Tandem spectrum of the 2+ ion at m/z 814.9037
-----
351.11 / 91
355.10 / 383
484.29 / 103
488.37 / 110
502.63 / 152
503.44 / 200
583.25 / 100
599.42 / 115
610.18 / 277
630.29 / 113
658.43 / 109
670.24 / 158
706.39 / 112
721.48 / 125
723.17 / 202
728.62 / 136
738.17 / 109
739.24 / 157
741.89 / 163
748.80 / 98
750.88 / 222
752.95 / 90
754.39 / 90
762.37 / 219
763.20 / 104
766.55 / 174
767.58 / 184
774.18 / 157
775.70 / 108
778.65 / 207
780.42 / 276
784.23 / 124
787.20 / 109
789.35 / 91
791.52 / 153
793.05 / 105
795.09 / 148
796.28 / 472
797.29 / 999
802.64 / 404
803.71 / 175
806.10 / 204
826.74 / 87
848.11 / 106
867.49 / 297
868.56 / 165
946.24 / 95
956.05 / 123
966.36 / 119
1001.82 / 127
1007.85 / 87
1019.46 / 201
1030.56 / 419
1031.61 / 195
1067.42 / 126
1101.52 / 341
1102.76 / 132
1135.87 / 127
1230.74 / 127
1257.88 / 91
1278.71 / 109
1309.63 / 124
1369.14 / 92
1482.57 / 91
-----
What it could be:
* N[Deamidated]GILEAYSGIMQGFK (confidence 98%)
Chemical formula: C73H113N17O23S
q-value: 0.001
Measured neutral mass: 1627.793 Da
Stretches of unproven order: N1-E5, G9-I10, M11-Q12, G13-F14
Annotated peaks:
351.11 → y3+
599.42 → b6+
610.18 → y5+
706.39 → y6-NH3+
762.37 → b7+
763.20 → b7+ iso1
780.42 → y7+
806.10 → p-H2O++
867.49 → y8+
868.56 → y8+ iso1
1019.46 → b10+
1030.56 → y9+
1031.61 → y9+ iso1
1101.52 → y10+
1278.71 → b12+
1482.57 → b14+

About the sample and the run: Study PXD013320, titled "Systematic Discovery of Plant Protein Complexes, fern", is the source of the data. Taxonomy: Ceratopteris richardii. Sample details: run type: fraction series; material: frond extract; extract: native extract, size exclusion chromatography. The proteins underwent trypsin digestion. Instrument: Orbitrap Fusion. Expect fragment mass errors of up to 0.5 m/z.